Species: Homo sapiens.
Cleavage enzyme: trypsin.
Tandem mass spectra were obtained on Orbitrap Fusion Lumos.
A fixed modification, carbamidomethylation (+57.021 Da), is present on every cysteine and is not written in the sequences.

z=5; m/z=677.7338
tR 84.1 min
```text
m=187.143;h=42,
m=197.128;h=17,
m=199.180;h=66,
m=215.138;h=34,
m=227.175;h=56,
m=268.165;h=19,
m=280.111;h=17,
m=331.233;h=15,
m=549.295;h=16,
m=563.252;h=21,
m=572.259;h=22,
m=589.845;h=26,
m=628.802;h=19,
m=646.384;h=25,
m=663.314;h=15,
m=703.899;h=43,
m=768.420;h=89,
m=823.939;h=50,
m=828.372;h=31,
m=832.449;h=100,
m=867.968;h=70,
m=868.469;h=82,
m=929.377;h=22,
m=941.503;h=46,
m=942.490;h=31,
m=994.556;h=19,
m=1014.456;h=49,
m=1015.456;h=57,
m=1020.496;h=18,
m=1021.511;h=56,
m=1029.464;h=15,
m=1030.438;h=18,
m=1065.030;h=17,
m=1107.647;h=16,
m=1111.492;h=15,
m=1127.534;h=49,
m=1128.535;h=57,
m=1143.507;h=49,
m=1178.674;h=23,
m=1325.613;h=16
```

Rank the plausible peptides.
LTAMATHSESNLSCFAQEDIAICRPHLAIK
How sure: 99%

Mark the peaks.
331.233 y3
994.556 y8
1107.647 y9
1178.674 y10
589.845 y10^2
646.384 y11^2
703.899 y12^2
768.420 y13^2
832.449 y14^2
867.968 y15^2
941.503 y16^2
1021.511 y17^2
1065.030 y18^2
215.138 b2
1029.464 b10
1143.507 b11
572.259 b11^2
628.802 b12^2
823.939 y14-NH3^2
197.128 b2-H2O
268.165 b3-H2O
563.252 b11-H2O^2
1325.613 b13-H2O
663.314 b13-H2O^2
187.143 a2
868.469 y15^2 iso1

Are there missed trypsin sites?
No missed sites.

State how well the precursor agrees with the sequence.
The calculated m/z equals 677.7358; accordingly, the error equals -2.9 ppm.